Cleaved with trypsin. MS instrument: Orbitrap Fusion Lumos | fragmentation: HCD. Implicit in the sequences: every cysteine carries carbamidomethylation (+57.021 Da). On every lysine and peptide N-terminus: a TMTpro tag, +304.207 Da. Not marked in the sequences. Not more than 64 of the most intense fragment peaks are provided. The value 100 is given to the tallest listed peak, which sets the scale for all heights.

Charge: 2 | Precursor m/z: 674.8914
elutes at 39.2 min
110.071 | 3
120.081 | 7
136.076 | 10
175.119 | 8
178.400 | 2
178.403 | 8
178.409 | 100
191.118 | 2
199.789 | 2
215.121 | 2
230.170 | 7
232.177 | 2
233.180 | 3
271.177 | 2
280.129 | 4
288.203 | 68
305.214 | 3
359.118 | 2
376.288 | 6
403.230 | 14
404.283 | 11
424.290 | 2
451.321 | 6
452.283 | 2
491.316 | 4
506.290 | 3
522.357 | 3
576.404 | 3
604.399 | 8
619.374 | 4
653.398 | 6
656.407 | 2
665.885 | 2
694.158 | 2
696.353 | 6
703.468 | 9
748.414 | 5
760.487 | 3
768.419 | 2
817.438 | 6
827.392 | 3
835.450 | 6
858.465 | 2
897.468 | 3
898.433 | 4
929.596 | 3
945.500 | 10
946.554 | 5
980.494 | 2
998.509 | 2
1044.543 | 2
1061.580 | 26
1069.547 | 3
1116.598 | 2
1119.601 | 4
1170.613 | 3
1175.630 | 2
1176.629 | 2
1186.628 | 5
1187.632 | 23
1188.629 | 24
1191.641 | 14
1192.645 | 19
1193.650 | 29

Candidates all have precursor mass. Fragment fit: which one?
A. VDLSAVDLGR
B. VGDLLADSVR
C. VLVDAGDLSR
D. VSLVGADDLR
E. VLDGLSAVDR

D

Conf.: 99%
Fragment ions: y1 175.119, y2-NH3 271.177, y2 288.203, cleaved tag 305.214, int GADD 359.118, a1 376.288, y3 403.230, b1 404.283, b2 491.316, a3 576.404, b3 604.399, parent-H2O^2 665.885, b4 703.468, b5 760.487, y8 858.465, y9 945.500, b7 946.554, b8 1061.580